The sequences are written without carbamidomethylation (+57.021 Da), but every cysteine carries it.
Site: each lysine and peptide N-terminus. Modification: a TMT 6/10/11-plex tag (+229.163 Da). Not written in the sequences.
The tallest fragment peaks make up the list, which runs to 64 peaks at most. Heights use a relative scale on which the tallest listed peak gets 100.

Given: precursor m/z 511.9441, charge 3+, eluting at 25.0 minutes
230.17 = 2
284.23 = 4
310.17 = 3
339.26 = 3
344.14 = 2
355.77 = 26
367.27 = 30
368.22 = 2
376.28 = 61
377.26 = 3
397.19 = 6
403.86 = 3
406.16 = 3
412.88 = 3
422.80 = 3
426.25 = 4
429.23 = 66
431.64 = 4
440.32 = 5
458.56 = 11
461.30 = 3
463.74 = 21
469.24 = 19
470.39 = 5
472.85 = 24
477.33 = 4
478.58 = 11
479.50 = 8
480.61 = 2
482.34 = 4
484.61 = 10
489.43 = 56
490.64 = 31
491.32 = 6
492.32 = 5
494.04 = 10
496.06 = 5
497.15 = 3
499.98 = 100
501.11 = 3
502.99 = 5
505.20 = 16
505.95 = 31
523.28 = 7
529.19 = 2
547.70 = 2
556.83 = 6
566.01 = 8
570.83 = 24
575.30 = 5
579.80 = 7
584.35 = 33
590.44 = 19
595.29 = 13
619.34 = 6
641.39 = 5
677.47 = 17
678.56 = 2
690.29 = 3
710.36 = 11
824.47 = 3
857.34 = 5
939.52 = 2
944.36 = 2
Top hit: HPMDM[Oxidation]STIK
Probability correct: 99%
Competing matches: none in contention
PTMs: oxidation on M5
Calculated monoisotopic mass: 1532.8097 Da
Precursor mass error: +0.5 ppm
Matched intensity: 58%
Backbone bonds with an ion: 7 of 8
Residues whose order the peaks leave open: P2-M3
Assignments: b4++ at 355.77, b1+ at 367.27, b1+ isotope at 368.22, y1+ at 376.28, y1+ isotope at 377.26, y5++ at 412.88, b5++ at 429.23, b6-H2O++ at 463.74, b6++ at 472.85, y2+ at 489.43, p-H2O+++ at 505.95, b7++ at 523.28, b8-H2O++ at 570.83, b8++ at 579.80, y8++ at 584.35, y3+ at 590.44, b3+ at 595.29, y4+ at 677.47, y4+ isotope at 678.56, b4+ at 710.36, y5+ at 824.47, b5+ at 857.34, y6+ at 939.52, b6+ at 944.36

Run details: Organism of origin: Homo sapiens. Recorded for this sample: run type: fraction series; strain: Jurkat; material: cells; health: T-cell acute lymphoblastic leukemia cell line; time: 4 hours; tmt channels: vehicle (DMSO) x3, ALV1 1 µM, ALV2 1 µM; fraction: 7. Proteins were cut into peptides with trypsin. Instrument used: Orbitrap Fusion Lumos. Fragmentation used: CID. The fragment scans are low resolution (about ±0.5 m/z).